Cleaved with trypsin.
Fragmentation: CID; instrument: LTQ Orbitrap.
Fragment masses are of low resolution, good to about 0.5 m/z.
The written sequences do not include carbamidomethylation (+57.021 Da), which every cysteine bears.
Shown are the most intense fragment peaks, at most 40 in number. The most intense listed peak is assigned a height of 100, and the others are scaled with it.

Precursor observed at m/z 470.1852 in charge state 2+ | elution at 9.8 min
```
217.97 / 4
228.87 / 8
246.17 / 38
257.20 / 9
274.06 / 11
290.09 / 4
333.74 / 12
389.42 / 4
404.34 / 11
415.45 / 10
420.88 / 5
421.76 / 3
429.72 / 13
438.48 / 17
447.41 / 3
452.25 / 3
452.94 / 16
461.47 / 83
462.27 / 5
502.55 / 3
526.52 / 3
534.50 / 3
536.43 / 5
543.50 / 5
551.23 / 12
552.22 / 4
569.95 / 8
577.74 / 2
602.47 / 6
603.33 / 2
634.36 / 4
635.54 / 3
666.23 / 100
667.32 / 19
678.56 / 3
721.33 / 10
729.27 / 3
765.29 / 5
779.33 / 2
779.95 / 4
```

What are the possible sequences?
CIDM(+15.99)NDR - 99%

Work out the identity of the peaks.
y2	290.09
y3	404.34
y4	551.23
y5	666.23
y5++	333.74
y6	779.33
b2	274.06
b6	765.29
a2	246.17
parent-H2O++	461.47
y4 M+1	552.22
y5 M+1	667.32

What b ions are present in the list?
b2 and b6.